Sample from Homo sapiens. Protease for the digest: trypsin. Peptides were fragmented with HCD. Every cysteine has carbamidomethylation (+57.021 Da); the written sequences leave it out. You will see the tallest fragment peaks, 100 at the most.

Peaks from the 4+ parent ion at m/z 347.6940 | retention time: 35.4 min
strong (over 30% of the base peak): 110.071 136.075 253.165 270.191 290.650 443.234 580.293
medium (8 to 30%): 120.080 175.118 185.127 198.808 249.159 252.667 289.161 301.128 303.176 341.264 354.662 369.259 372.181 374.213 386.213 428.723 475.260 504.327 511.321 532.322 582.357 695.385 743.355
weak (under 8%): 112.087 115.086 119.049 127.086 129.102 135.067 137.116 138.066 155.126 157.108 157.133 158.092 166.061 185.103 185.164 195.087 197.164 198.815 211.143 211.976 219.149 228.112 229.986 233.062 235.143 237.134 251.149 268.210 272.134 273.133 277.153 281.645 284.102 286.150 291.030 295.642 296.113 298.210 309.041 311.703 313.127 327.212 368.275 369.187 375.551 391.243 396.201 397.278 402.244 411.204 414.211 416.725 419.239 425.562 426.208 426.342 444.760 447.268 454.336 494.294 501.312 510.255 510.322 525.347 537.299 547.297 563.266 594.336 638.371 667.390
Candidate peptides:
#1 LRVYLYHGPNR [0.99]
Molecular formula: C64H98N20O15; Calculated mass: 1386.7521 Da; Intensity explained: 67%; From protein: Transcription termination factor 2 (TTF2, Q9UNY4); Protein's organism: Homo sapiens; Order not shown by the fragments: none
Peak annotations: immonium H = 110.071, immonium R-17 = 112.087, b2-17^2 = 127.086, immonium Y = 136.075, y1-18 = 157.108, y1-17 = 158.092, y1 = 175.118, int HG = 195.087, int YL-28 = 249.159, b2-17 = 253.165, b2 = 270.191, y2-17 = 272.134, int YH-28 = 273.133, int YL = 277.153, y7^3 = 286.150, y2 = 289.161, y5^2 = 290.650, int YH = 301.128, a3 = 341.264, y3-17 = 369.187, b3 = 369.259, y6^2 = 372.181, y3 = 386.213, int LYH = 414.211, int RVY = 419.239, y10^3 = 425.562, y4-17 = 426.208, y7^2 = 428.723, y4 = 443.234, a4 = 504.327, y8^2 = 510.255, b4 = 532.322, y5-17 = 563.266, y5 = 580.293, y6 = 743.355